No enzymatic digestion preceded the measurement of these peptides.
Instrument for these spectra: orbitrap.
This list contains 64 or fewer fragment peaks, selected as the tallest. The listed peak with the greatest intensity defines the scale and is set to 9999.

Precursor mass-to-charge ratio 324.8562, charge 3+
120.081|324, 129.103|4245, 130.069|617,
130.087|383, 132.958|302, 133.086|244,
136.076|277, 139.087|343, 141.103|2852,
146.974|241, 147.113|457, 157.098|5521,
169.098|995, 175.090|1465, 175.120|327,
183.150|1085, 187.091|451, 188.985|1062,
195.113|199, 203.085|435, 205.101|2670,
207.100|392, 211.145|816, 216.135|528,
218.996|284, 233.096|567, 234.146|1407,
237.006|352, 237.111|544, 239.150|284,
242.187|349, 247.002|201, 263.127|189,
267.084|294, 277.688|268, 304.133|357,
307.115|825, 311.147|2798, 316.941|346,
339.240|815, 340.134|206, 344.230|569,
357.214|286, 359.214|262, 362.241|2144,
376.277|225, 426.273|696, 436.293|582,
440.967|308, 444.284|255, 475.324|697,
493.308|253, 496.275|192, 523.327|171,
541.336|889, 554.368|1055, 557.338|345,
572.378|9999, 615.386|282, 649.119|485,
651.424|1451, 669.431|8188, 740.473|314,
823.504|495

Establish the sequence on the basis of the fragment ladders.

Precursor neutral mass is 971.547 Da (m/z 324.8562, charge state 3+).

y ladder, starting at 19.018 for water plus a proton, read from the C-terminus:
y1 147.113: +128.095 = K
y2 234.146: +87.033 = S
y3 362.241: +128.095 = K
y4 475.324: +113.083 = L/I
y5 572.378: +97.054 = P
y6 669.431: +97.053 = P
y7 740.473: +71.042 = A
End of the y ladder to MH+: 232.08 = a gap consistent with M + T

In the b series, reading runs from the N-terminus and begins at a proton (1.007):
b2 233.096: +232.089 = a gap consistent with M + T
b3 304.133: +71.037 = A

Putting the steps together: [232.089]APPLKSK. This is not a full sequence. Mass does not tell L from I, so L stands for either.

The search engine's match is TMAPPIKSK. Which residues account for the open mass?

232.089 = TM (calculated 232.088)
The peptide's calculated mass is 971.547 Da.

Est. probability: 0.99
Peak assignments: y1-18 129.103, y1-17 130.087, int AP-28 141.103, y1 147.113, int AP 169.098, int MA-28 175.090, int PI-28 183.150, int PP 195.113, int MA 203.085, a2 205.101, int PI 211.145, y2-18 216.135, b2 233.096, y2 234.146, int IK 242.187, y5-18^2 277.688, b3 304.133, int PIK 339.240, y3-18 344.230, y3 362.241, int PIKS 426.273, int PPIK 436.293, y4 475.324, int PPIKS 523.327, y5-18 554.368, y5 572.378, y6-18 651.424, y6 669.431, y7 740.473